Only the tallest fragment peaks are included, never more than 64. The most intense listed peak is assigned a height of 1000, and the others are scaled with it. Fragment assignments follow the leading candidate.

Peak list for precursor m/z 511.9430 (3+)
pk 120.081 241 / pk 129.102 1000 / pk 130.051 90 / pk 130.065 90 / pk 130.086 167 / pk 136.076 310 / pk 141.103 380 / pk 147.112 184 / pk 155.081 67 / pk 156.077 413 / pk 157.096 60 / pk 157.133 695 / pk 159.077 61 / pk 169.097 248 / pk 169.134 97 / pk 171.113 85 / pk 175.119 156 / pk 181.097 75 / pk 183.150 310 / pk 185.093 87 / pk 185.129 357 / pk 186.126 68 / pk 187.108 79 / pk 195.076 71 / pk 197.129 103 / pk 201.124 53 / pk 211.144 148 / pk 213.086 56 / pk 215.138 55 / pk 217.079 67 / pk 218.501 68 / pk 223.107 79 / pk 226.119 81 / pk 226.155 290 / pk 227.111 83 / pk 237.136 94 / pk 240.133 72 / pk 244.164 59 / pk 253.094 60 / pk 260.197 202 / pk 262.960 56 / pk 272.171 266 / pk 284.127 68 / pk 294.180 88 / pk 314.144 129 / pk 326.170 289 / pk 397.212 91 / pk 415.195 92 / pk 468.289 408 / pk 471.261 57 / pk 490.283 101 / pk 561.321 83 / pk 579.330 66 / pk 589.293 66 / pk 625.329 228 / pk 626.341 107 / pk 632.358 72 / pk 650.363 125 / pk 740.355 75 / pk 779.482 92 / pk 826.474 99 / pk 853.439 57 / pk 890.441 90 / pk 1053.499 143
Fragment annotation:
147.112 y1
260.197 y2
490.283 y4
561.321 y5
632.358 y6
890.441 y8
1053.499 y9
185.129 b2
129.102 y1-H2O
130.086 y1-NH3
237.136 y4-NH3²⁺
157.133 a2
136.076 immonium Y
Best candidate: ALAPKYEEAATELK (prob. 99%)
Mods: none
Elemental formula: C69H112N16O23
Theoretical neutral mass: 1532.8086 Da
Matched intensity: 35%
Bonds covered: 8 of 13
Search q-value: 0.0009

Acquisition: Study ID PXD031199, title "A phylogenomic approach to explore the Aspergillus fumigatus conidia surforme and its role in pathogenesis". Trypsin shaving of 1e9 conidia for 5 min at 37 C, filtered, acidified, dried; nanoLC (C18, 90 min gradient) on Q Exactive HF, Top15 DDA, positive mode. Experimental condition: material: conidial surface peptides (trypsin shaving); medium: potato dextrose agar. Digest: trypsin. Source instrument: Q Exactive HF.